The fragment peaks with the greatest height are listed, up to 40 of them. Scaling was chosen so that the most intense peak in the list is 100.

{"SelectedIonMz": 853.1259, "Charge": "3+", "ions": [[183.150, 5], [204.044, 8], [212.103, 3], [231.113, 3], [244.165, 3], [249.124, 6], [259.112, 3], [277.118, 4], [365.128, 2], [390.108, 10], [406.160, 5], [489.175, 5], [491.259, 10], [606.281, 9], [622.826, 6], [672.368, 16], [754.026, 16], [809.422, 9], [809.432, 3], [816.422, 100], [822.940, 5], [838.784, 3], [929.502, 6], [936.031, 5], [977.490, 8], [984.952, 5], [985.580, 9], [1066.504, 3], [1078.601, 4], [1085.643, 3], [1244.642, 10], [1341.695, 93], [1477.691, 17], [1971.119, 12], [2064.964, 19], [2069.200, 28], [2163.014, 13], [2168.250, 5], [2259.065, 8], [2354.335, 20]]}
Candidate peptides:
1) (+43.01)-C(+57.02)GEVVVNGRPVGIVGVLHPDVVSR - 40%
Interpreted peaks: y20+ 2069.200, y23+ 2354.335, y6+ 672.368, b3+ 390.108, y7+ 809.422, y19++ 985.580, b1+ 204.044, y18++ 936.031, b4+ 489.175, y21+ 2168.250, y10+ 1078.601, b16-H2O++ 809.432

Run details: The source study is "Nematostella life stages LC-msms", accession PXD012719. The specimen is from Nematostella vectensis. The digesting enzyme was trypsin. Source instrument: Q Exactive. Processing: isotope clusters collapsed and converted to charge 1; other peaks left as measured.